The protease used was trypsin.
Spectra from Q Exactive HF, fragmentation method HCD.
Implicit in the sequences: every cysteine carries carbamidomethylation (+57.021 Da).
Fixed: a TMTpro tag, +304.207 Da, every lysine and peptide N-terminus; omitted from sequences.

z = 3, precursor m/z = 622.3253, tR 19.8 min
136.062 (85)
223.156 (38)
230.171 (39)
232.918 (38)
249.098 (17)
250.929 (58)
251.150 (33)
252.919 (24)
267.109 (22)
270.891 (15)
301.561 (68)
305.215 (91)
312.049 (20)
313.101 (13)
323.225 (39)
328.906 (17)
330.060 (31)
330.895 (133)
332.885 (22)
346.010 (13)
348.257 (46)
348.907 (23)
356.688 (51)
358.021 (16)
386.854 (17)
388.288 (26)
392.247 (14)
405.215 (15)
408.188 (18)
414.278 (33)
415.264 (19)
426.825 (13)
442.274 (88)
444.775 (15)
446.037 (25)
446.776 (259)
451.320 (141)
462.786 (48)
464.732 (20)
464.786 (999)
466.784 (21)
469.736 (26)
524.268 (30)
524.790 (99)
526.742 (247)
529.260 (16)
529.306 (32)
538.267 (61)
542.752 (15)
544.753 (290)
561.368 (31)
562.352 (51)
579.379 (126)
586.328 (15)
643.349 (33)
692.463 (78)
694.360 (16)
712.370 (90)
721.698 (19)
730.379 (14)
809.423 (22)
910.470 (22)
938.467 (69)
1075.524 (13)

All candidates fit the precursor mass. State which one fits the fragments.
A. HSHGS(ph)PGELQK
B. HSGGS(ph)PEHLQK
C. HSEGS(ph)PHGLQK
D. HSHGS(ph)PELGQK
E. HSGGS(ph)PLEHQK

Candidate B. b and y ions matched to peaks: 5 for A, 8 for B, 5 for C, 4 for D and 6 for E.

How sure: 0.99
Peaks accounted for:
m/z 305.215: whole tag
m/z 356.688: b(5)-H3PO4++
m/z 405.215: b(6)-H3PO4++
m/z 414.278: a(1)
m/z 415.264: y(4)++
m/z 442.274: b(1)
m/z 451.320: y(1)
m/z 469.736: b(7)-H3PO4++
m/z 529.306: b(2)
m/z 538.267: b(8)-H3PO4++
m/z 561.368: y(2)-H2O
m/z 562.352: y(2)-NH3
m/z 579.379: y(2)
m/z 586.328: b(3)
m/z 643.349: b(4)
m/z 692.463: y(3)
m/z 712.370: b(5)-H3PO4
m/z 809.423: b(6)-H3PO4
m/z 938.467: b(7)-H3PO4
m/z 1075.524: b(8)-H3PO4